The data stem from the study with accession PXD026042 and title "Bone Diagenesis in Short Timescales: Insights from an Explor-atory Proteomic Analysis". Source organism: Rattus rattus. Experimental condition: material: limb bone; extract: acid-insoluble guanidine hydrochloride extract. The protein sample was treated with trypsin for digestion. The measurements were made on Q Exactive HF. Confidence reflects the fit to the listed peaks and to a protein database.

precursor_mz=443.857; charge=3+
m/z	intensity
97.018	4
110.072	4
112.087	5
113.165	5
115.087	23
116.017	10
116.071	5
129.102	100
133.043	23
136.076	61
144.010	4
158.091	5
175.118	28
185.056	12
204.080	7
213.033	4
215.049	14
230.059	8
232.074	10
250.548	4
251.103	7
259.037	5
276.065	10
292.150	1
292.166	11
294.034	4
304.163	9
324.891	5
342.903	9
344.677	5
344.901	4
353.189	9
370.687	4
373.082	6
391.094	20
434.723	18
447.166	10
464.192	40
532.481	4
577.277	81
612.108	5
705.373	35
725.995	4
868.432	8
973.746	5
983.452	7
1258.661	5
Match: AC(+57.02)DDYKLC(+57.02)ER - near certain
Calculated mass: 1328.5489 Da | Share of listed intensity explained: 60% | Cleavages seen: 8 of 9 | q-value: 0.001 | Protein match: Matrix Gla protein (Mgp, P08494) | Residues: 72-81 | Specificity: one end was not made by the enzyme | Order taken from the database: A1-C2
Ion assignments:
ion	m/z
Imm-R-NH3	112.09
Imm-C(cam)	133.04
Imm-Y	136.08
y1-NH3	158.09
y1	175.12
a2	204.08
b2	232.07
internal-C(+57.02)D	276.07
internal-YK	292.17
y2	304.16
y5-NH3++	344.68
y5++	353.19
internal-C(+57.02)DD	391.09
y6++	434.72
y3-NH3	447.17
y3	464.19
y4	577.28
y5	705.37
y6	868.43
y7	983.45